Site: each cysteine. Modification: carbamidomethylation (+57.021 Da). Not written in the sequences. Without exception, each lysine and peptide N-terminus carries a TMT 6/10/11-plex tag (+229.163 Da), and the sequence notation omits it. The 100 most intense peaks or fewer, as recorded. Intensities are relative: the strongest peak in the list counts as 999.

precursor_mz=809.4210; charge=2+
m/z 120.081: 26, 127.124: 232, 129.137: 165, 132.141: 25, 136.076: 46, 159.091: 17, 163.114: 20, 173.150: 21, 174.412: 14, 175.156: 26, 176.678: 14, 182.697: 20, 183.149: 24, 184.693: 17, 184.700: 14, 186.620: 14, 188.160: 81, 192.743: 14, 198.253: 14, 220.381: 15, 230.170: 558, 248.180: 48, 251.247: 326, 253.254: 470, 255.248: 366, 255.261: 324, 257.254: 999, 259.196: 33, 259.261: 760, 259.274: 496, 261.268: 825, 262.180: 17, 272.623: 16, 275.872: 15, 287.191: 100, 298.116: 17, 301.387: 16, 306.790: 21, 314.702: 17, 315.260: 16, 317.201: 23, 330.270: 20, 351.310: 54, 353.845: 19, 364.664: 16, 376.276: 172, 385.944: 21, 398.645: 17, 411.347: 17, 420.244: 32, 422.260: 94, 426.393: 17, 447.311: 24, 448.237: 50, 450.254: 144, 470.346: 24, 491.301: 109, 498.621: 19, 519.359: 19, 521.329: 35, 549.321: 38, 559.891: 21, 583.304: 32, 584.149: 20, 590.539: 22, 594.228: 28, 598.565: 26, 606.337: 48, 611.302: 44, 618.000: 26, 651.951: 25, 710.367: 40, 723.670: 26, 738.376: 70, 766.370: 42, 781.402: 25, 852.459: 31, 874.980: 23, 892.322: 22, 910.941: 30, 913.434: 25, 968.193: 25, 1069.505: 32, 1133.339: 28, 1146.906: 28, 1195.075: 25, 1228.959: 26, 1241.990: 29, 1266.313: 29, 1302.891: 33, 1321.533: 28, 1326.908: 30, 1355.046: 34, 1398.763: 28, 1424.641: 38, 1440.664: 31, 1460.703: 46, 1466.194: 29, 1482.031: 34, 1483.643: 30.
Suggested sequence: GYVGCFVDDK
Assignment confidence: fairly confident, 90%
Mods: only the fixed ones
Explained intensity: 24%
Stretches of unproven order: V7-D8
Fragment assignments:
120.081,imm. F
127.124,reporter ion
129.137,reporter ion
136.076,imm. Y
230.170,tag ion
259.196,a1
287.191,b1
376.276,y1
422.260,a2
450.254,b2
491.301,y2
521.329,a3
549.321,b3
606.337,b4
738.376,a5
766.370,b5
852.459,y5
913.434,b6
1069.505,y7

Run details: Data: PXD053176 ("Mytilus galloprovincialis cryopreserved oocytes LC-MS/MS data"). This one is from Mytilus galloprovincialis. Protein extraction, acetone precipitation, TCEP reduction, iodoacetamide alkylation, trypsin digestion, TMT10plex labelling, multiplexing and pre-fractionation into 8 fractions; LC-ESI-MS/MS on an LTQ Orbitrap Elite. The sample: material: oocytes; multiplexed conditions: seawater control, DMSO 1.5 M, ethylene glycol 1.5 M, each cryoprotectant with flash freezing or monitored slow freezing; fraction: 7. Cleavage enzyme: trypsin. Measurements were performed with LTQ Orbitrap Elite as the instrument.